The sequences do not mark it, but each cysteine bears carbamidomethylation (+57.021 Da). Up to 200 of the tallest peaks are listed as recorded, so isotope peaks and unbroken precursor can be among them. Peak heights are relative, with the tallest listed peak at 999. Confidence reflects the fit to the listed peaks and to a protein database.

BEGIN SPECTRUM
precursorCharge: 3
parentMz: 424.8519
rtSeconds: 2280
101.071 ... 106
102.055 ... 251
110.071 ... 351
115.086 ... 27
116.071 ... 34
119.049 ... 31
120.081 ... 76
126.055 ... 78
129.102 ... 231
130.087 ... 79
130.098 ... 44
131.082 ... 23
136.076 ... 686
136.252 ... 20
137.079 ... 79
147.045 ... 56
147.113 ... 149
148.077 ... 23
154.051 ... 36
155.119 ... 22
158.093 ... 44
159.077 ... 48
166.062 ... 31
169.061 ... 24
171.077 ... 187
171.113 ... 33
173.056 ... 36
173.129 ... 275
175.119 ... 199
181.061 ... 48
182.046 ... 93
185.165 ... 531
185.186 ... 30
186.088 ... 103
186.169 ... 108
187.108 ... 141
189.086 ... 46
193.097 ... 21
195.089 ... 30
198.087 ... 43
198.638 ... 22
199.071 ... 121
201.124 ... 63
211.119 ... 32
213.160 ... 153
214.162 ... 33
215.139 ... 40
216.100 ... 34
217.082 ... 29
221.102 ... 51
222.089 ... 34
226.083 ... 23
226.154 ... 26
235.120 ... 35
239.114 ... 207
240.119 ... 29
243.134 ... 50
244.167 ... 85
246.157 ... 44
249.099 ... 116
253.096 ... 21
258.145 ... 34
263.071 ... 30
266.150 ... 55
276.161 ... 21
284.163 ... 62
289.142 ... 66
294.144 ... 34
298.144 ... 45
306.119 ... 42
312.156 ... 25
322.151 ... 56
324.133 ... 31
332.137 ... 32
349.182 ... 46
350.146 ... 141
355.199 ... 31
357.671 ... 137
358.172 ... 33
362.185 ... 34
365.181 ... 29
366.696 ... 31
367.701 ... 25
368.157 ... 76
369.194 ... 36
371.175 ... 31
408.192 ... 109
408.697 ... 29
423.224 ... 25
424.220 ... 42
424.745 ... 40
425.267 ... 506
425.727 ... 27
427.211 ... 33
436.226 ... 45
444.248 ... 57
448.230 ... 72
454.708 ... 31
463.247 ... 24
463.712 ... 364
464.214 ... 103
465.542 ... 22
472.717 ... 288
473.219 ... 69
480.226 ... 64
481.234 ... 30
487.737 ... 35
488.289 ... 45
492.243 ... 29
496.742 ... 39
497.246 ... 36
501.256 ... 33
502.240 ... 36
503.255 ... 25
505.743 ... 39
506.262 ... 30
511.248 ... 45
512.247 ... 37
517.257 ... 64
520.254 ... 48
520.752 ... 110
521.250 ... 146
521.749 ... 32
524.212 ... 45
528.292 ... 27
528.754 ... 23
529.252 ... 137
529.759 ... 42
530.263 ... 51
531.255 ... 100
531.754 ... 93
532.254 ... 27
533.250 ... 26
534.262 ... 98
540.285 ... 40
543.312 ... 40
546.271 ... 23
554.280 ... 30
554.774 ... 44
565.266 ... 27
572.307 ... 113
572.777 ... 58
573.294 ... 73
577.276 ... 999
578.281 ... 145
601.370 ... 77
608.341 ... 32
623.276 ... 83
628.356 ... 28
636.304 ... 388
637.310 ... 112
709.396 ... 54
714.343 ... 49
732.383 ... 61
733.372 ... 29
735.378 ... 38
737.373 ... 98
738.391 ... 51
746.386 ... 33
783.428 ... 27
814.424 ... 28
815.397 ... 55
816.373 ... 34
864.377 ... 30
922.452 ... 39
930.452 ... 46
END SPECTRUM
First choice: DM(+15.99)DGETGKFEK
ID confidence: 0.90
Not ruled out: none found
Modifications: oxidation on M2
Elemental formula: C52H81N13O22S
Theoretical neutral mass: 1271.5340 Da
Bonds covered: 7 of 10
Neutral mass: 1271.534 Da
Residues the ladder does not order: D1-M2, G4-E5, F9-E10
Annotation: 147.113 y1, 423.224 y3, 276.161 y4(2+), 608.341 y5, 709.396 y6, 355.199 y6(2+), 448.230 y8(2+), 505.743 y9(2+), 263.071 b2, 129.102 y1-H2O, 130.087 y1-NH3, 258.145 y2-H2O, 496.742 y9-H2O(2+), 199.071 b2-CH4SO, 102.055 immonium E, 120.081 immonium F, 497.246 y9-H2O(2+) iso1

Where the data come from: Proteolysis: trypsin. Run on Orbitrap Exploris 480, fragmented with HCD.